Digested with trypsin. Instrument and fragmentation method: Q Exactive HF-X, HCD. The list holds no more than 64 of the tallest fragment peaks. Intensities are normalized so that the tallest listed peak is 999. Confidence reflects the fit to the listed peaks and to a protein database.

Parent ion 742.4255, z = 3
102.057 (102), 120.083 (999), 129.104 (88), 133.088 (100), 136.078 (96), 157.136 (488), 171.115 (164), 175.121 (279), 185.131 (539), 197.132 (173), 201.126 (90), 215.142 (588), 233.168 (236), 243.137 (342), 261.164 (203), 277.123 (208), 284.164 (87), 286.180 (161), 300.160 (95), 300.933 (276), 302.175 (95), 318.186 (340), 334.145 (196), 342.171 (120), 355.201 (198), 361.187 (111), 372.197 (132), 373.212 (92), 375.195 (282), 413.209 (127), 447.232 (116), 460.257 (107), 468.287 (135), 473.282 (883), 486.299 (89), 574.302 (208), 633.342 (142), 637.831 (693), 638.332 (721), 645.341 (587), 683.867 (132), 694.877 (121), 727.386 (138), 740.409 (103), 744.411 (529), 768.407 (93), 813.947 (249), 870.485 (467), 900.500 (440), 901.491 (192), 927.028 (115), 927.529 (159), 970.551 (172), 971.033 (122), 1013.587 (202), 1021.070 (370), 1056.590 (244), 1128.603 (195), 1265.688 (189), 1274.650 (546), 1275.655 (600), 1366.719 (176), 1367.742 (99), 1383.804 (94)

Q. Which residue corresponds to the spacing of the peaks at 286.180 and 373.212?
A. The step is 87.032; serine (S) has residue mass 87.032 and matches it.

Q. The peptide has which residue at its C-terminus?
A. It is arginine (R).

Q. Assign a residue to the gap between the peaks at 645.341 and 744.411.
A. The gap equals 99.070 and corresponds to valine (V), which has a residue mass of 99.068.

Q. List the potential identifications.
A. IATSIIFITHDLGVVANVADR, high, 99%

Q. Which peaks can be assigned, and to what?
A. 120.08 is imm. F; 157.14 is a2; 171.12 is int LG; 175.12 is y1; 185.13 is b2; 197.13 is int IT-H2O; 201.13 is int SI; 215.14 is int IT; 233.17 is int IF-CO; 261.16 is int IF; 284.16 is int TSI-H2O; 286.18 is b3; 302.18 is int TSI; 355.20 is b4-H2O; 361.19 is y3; 373.21 is b4; 460.26 is y4; 468.29 is b5-H2O; 486.30 is b5; 574.30 is y5; 633.34 is y12^2+; 645.34 is y6; 683.87 is y13^2+; 727.39 is y7-NH3; 740.41 is y14^2+; 744.41 is y7; 813.95 is y15^2+; 870.49 is y16^2+; 900.50 is y9; 927.03 is y17^2+; 927.53 is y17^2+ isotope; 970.55 is y18^2+; 1013.59 is y10; 1021.07 is y19^2+; 1056.59 is y20^2+; 1366.72 is y13